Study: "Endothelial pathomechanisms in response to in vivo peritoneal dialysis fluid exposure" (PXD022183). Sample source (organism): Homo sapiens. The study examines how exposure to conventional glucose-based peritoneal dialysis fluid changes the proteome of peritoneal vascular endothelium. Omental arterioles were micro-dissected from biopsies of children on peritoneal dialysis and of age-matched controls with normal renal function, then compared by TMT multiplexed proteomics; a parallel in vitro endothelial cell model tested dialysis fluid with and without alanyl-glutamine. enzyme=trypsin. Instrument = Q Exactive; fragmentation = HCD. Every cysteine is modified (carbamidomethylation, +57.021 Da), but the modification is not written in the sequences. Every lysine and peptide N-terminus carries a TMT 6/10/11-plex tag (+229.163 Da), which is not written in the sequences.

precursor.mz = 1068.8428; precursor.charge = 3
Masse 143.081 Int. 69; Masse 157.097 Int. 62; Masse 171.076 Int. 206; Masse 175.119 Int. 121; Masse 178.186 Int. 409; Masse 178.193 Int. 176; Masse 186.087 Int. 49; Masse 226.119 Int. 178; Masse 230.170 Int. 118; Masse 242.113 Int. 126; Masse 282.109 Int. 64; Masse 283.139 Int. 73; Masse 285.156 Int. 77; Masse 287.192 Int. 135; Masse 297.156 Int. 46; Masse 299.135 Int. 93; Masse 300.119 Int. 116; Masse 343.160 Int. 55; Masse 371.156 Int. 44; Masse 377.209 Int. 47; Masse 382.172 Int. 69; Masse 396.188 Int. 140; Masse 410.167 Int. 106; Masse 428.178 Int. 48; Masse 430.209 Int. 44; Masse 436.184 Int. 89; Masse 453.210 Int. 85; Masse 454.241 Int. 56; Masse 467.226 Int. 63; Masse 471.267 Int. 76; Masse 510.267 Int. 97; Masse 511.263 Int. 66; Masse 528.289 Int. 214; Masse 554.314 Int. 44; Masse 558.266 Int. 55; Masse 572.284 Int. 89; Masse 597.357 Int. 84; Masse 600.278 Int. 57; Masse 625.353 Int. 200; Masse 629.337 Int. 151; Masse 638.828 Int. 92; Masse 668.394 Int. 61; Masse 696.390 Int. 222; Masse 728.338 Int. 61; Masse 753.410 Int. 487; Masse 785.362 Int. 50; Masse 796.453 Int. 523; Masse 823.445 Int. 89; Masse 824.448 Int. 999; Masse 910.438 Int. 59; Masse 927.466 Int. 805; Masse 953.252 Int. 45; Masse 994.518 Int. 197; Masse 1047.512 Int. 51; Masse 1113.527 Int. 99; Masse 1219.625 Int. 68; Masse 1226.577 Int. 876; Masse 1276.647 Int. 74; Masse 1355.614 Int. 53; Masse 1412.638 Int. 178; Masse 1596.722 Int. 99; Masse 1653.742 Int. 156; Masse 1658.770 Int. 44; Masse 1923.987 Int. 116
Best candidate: GPP[Oxidation]GAAGAP[Oxidation]GPQGFQGP[Oxidation]AGEP[Oxidation]GEP[Oxidation]GQTGPAGAR
Probability: 0.70
Measured neutral mass: 3203.507 Da
What each peak is:
143.081,internal AA
171.076,internal P[Oxidation]G
175.119,y1
186.087,internal QG
226.119,internal PQ
230.170,tag ion
242.113,internal P[Oxidation]GA
282.109,internal GEP[Oxidation]-H2O
283.139,internal GPQ
287.192,b1
297.156,internal PAGA
299.135,internal QGP[Oxidation]
300.119,internal GEP[Oxidation]
371.156,internal P[Oxidation]AGE
396.188,internal P[Oxidation]GPQ
428.178,internal EP[Oxidation]GQ
430.209,internal PQGF
453.210,internal P[Oxidation]GPQG
454.241,y5-NH3
467.226,internal PP[Oxidation]GAAG
471.267,y5
511.263,y6-NH3
528.289,y6
554.314,b4
558.266,internal PQGFQ
597.357,a5
600.278,internal P[Oxidation]GPQGF
625.353,b5
629.337,y7
668.394,a6
696.390,b6
753.410,b7
796.453,a8
824.448,b8
910.438,y10-NH3
927.466,y10
994.518,b10
1113.527,y12
1219.625,b12
1226.577,y13
1276.647,b13
1355.614,y14
1412.638,y15
1596.722,y17
1653.742,y18